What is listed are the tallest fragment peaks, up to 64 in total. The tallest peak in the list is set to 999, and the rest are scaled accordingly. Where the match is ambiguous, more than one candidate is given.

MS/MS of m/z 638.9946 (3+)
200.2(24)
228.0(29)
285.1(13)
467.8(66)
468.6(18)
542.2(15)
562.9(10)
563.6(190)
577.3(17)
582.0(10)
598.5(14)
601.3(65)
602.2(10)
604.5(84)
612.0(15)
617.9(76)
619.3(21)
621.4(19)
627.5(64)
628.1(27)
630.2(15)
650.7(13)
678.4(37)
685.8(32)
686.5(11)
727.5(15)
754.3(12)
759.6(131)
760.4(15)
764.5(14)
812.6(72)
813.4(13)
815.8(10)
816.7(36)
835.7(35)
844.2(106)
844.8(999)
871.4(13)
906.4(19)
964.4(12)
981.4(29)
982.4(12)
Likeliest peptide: NIGIM[Oxidation]AHIDAGKTTATER (high, 99%)
Formula: C79H135N25O28S
Calculated monoisotopic mass: 1913.9629 Da
Matched intensity: 64%
Bonds covered: 5 of 17
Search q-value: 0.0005
Protein match: Elongation factor G (fusA, A0A2T5IP98)
Annotated peaks: {"678.4": "y6", "467.8": "y9++", "685.8": "y13++", "759.6": "y14++", "844.8": "y16++", "563.6": "y16+++", "228.0": "b2", "981.4": "b9", "619.3": "b12++", "200.2": "a2", "982.4": "b9 M+1"}

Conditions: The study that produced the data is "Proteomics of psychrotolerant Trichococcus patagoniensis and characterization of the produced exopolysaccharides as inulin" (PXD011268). The sample analysed here came from Trichococcus patagoniensis. Sample details: strain: DSM 18806T; material: cells; treatment: growth at 30 °C; extract: French press lysate, in-gel tryptic digest; fraction: gel slice a. The enzyme used for digestion was trypsin. Precursors were fragmented using CID; instrument: LTQ Orbitrap. MS2 resolution: low (0.5 m/z tolerance).